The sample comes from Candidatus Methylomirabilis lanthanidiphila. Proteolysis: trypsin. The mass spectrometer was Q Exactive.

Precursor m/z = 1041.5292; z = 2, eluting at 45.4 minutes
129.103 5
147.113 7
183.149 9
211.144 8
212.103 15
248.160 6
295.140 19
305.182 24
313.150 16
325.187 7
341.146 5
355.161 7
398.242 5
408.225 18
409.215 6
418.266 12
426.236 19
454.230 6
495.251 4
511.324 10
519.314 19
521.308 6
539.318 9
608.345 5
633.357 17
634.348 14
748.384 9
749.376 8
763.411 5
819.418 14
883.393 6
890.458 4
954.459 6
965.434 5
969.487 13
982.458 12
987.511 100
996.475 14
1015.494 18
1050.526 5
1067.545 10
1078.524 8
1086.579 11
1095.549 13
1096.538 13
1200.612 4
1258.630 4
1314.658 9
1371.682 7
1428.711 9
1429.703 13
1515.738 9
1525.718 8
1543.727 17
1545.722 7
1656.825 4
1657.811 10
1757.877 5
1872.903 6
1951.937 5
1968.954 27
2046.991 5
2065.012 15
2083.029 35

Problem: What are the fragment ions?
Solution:
* 147.113 = y1 +K
* 248.160 = y2 +T
* 305.182 = y3 +G
* 418.266 = y4 +L
* 519.314 = y5 +T
* 633.357 = y6 +N
* 748.384 = y7 +D
* 819.418 = y8 +A
* 890.458 = y9 +A
* 987.511 = y10 +P
* 1086.579 = y11 +V
* 1200.612 = y12 +N
* 1314.658 = y14 +GG
* 1371.682 = y15 +G
* 1428.711 = y16 +G
* 1543.727 = y17 +S(fo)
* 1656.825 = y18 +L
* 1757.877 = y19 +T
* 1968.954 = y21 +PN
* 211.144 = b2 +LP
* 325.187 = b3 +N
* 426.236 = b4 +T
* 539.318 = b5 +L
* 996.475 = b11
* 1095.549 = b12 +V
* 129.103 = y1-H2O
* 1525.718 = y17-H2O
* 1951.937 = y21-NH3
* 408.225 = b4-H2O
* 521.308 = b5-H2O
* 1078.524 = b12-NH3
* 1545.722 = b17-H2O
* 183.149 = a2
* 398.242 = a4
* 511.324 = a5
* 1067.545 = a12
* 212.103 = int PN
* 295.140 = int PNT-H2O
* 313.150 = int PNT
* 355.161 = int PAAD
* 1429.703 = y16 isotope

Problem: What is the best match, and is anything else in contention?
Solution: LPNTLS(fo)GGGGNVPAADNTLGTK [good, 90%]

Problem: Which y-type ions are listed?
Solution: y1, y2, y3, y4, y5, y6, y7, y8, y9, y10, y11, y12, y14, y15, y16, y17, y18, y19 and y21.

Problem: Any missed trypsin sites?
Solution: There are none.